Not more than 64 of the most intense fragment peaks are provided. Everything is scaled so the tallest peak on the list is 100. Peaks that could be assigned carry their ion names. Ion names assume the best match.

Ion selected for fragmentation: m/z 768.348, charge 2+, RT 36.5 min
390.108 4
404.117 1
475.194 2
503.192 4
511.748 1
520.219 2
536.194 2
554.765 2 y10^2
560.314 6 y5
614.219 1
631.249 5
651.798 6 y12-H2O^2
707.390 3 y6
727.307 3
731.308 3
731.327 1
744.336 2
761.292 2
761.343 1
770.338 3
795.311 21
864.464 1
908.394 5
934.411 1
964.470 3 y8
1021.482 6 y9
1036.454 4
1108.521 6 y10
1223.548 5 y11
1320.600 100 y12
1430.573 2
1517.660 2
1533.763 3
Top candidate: SQPDSGPC(cam)FGSLQR (confidence 99%)
PTMs: carbamidomethylation on C8
Monoisotopic mass: 1534.6834 Da
Backbone bonds with an ion: 7 of 13
Observed mass: 1534.681 Da

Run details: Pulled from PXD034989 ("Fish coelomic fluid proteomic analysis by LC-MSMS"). Digest: trypsin. The instrument was timsTOF Pro.